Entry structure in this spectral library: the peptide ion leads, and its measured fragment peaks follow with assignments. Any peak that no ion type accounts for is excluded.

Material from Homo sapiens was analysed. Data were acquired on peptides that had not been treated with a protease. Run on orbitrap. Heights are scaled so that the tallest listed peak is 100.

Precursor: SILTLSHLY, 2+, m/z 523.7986
mz:86.0971 ab:55 id:immonium L/I / mz:110.0716 ab:9 id:immonium H / mz:136.0758 ab:8 id:immonium Y /
mz:173.1288 ab:100 id:a2 / mz:182.0816 ab:6 id:y1 / mz:187.1448 ab:5 id:LT-CO internal /
mz:201.1239 ab:35 id:b2 / mz:215.1392 ab:6 id:LT internal / mz:225.0992 ab:7 id:SH internal /
mz:251.1510 ab:6 id:HL internal / mz:314.2074 ab:3 id:b3 / mz:338.1822 ab:11 id:LSH internal /
mz:432.2245 ab:10 id:y3 / mz:439.2313 ab:5 id:TLSH internal / mz:451.2685 ab:3 id:LSHL internal /
mz:519.2576 ab:8 id:y4 / mz:632.3396 ab:5 id:y5 / mz:733.3888 ab:14 id:y6 /
mz:828.4624 ab:3 id:y7-H2O / mz:846.4709 ab:12 id:y7
Conf.: very strong

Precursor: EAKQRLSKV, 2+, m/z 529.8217
mz:84.0453 ab:6 id:immonium E-H2O / mz:84.0816 ab:100 id:immonium K-NH3 / mz:86.0973 ab:13 id:immonium L/I /
mz:101.0715 ab:7 id:immonium Q / mz:102.0558 ab:7 id:a1 / mz:118.0870 ab:6 id:y1 /
mz:173.0925 ab:22 id:a2 / mz:201.0871 ab:5 id:b2 / mz:246.1826 ab:18 id:y2 /
mz:333.2144 ab:7 id:y3 / mz:465.2975 ab:8 id:y8 2+ / mz:485.3198 ab:9 id:RLSK internal /
mz:595.3325 ab:7 id:b5-H2O / mz:602.3979 ab:20 id:y5 / mz:708.4156 ab:10 id:b6-H2O /
mz:730.4564 ab:50 id:y6 / mz:795.4457 ab:35 id:b7-H2O / mz:813.4597 ab:14 id:b7 /
mz:858.5549 ab:39 id:y7 / mz:923.5460 ab:49 id:b8-H2O / mz:1058.6292 ab:72 id:parent
Conf.: very strong

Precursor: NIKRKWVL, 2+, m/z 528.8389
mz:84.0817 ab:31 id:immonium K-NH3 / mz:86.0971 ab:65 id:immonium L/I / mz:87.0560 ab:8 id:a1 /
mz:132.1016 ab:7 id:y1 / mz:159.0919 ab:15 id:immonium W / mz:200.1398 ab:85 id:a2 /
mz:228.1350 ab:10 id:b2 / mz:231.1707 ab:14 id:y2 / mz:258.1606 ab:9 id:WV-CO internal /
mz:286.1557 ab:6 id:WV internal / mz:512.3295 ab:6 id:b4 / mz:640.4280 ab:18 id:b5 /
mz:701.4448 ab:14 id:y5 / mz:826.5100 ab:22 id:b6 / mz:829.5420 ab:75 id:y6 /
mz:897.5827 ab:35 id:a7 / mz:908.5472 ab:21 id:b7-NH3 / mz:925.5742 ab:53 id:b7 /
mz:1056.6711 ab:100 id:parent
Conf.: very strong

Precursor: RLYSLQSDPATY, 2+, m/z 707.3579
mz:101.0703 ab:3 id:immonium Q / mz:136.0759 ab:18 id:immonium Y / mz:141.1026 ab:4 id:PA-CO internal /
mz:169.0974 ab:9 id:PA internal / mz:173.0923 ab:3 id:AT internal / mz:182.0816 ab:21 id:y1 /
mz:188.1038 ab:5 id:QS-CO internal / mz:216.0986 ab:6 id:QS internal / mz:252.1347 ab:3 id:PAT-H2O internal /
mz:265.1182 ab:7 id:y2-H2O / mz:270.1450 ab:14 id:PAT internal / mz:283.1291 ab:26 id:y2 /
mz:336.1552 ab:3 id:y3-H2O / mz:433.2057 ab:11 id:y4-H2O / mz:451.2193 ab:8 id:y4 /
mz:520.2892 ab:3 id:b4 / mz:633.3719 ab:9 id:b5 / mz:761.4321 ab:12 id:b6 /
mz:848.4609 ab:6 id:b7 / mz:963.4904 ab:100 id:b8 / mz:1103.5834 ab:18 id:a10 /
mz:1131.5791 ab:24 id:b10
Conf.: very strong

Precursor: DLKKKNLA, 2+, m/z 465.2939
mz:84.0814 ab:68 id:immonium K-NH3 / mz:86.0974 ab:42 id:immonium L/I / mz:88.0401 ab:5 id:a1 /
mz:200.1396 ab:10 id:NL-CO internal / mz:201.1239 ab:98 id:a2 / mz:203.1397 ab:12 id:y2 /
mz:228.1352 ab:6 id:NL internal / mz:229.1181 ab:9 id:b2 / mz:257.1975 ab:11 id:KK internal /
mz:342.7231 ab:6 id:y6-NH3 2+ / mz:351.2372 ab:16 id:y6 2+ / mz:445.2779 ab:13 id:y4 /
mz:484.3224 ab:9 id:KKNL internal / mz:573.3715 ab:43 id:y5 / mz:595.3967 ab:9 id:b5-H2O /
mz:684.4398 ab:8 id:y6-NH3 / mz:701.4663 ab:38 id:y6 / mz:727.4441 ab:6 id:b6 /
mz:812.5356 ab:31 id:a7 / mz:814.5515 ab:50 id:y7 / mz:840.5317 ab:25 id:b7 /
mz:929.5790 ab:100 id:parent
Conf.: very strong